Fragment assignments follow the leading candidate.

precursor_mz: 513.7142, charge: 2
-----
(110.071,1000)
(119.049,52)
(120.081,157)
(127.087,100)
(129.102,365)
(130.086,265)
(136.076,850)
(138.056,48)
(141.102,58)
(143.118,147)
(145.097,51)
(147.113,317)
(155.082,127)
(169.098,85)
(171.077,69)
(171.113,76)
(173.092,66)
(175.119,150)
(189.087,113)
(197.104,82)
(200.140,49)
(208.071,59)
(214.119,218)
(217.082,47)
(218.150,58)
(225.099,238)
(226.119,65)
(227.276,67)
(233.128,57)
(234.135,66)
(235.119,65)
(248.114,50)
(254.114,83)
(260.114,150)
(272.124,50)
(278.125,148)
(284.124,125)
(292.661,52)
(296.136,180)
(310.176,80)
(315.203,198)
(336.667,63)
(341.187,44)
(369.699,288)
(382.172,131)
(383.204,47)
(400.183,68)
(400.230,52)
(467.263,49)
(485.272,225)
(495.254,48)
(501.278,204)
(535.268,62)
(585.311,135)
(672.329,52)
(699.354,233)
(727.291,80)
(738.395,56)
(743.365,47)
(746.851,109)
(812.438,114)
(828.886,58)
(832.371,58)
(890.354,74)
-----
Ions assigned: y1 = 147.113, b2 = 217.082, y1-H2O = 129.102, y1-NH3 = 130.086, a2 = 189.087
Candidates, best first:
* SEM[+15.9949]DWTNK: very low
Measured neutral mass: 1025.414 Da

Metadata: The peptides result from digestion with trypsin. Note that fragmentation was by HCD.